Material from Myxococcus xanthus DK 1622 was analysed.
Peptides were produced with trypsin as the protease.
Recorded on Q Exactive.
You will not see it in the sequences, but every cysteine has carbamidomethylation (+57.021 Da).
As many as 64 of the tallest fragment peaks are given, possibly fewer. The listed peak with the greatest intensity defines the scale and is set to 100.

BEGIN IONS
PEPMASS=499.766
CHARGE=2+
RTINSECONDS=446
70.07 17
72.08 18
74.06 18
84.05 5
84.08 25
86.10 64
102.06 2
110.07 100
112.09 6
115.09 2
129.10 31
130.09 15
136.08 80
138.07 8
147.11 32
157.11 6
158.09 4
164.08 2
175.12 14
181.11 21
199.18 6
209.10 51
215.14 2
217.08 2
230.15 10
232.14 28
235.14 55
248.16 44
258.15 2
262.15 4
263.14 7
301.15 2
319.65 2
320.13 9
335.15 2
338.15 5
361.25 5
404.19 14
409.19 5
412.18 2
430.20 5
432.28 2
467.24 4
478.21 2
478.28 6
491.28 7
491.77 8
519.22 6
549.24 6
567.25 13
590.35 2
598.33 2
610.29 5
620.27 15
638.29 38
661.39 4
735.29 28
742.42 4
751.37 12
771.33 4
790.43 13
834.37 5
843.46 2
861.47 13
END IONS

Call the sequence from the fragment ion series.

The neutral mass calculated from the precursor m/z 499.766 and charge 2+ is 997.517 Da.

Reading the y ions from the C-terminus, with water plus a proton (19.018) as the start:
y1 147.11: +128.09 = K
y2 248.16: +101.05 = T
y3 361.25: +113.09 = L/I
y4 432.28: +71.03 = A
y6 590.35: +158.07 = possibly A + S, or G + T (order not shown)
y7 661.39: +71.04 = A
y8 790.43: +129.04 = E
y9 861.47: +71.04 = A
MH+ - last y ion: 137.05 = H

Take a proton (1.007) as the start and read the b series from the N-terminus:
b2 209.10: +208.09 = possibly A + H (order not shown)
b3 338.15: +129.05 = E
b4 409.19: +71.04 = A
b6 567.25: +158.06 = possibly A + S, or G + T (order not shown)
b7 638.29: +71.04 = A
b8 751.37: +113.08 = L/I
Gap from the last b ion to MH+ - H2O: 229.14 = possibly K + T (order not shown)

These steps get as far as HAEA[158.06 Da]ALTK, leaving the gaps open. L stands for leucine or isoleucine, which have the same mass.

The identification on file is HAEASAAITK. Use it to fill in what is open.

158.06 Da is SA, whose residues add up to 158.069.
Total: 997.519 Da calculated, 997.517 Da from the precursor.

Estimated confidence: high
Annotation: {"y1": 147.11, "y2": 248.16, "y3": 361.25, "y4": 432.28, "y6": 590.35, "y7": 661.39, "y8": 790.43, "y9": 861.47, "b2": 209.10, "b3": 338.15, "b4": 409.19, "b6": 567.25, "b7": 638.29, "b7++": 319.65, "b8": 751.37, "y1-H2O": 129.10, "y1-NH3": 130.09, "y2-H2O": 230.15, "y9-H2O": 843.46, "b3-H2O": 320.13, "b5-H2O": 478.21, "b6-H2O": 549.24, "a2": 181.11, "a7": 610.29, "int IT": 215.14, "int ASAA": 301.15, "immonium T": 74.06, "immonium E-H2O": 84.05, "immonium K-NH3": 84.08, "immonium L/I": 86.10, "immonium E": 102.06, "immonium H": 110.07}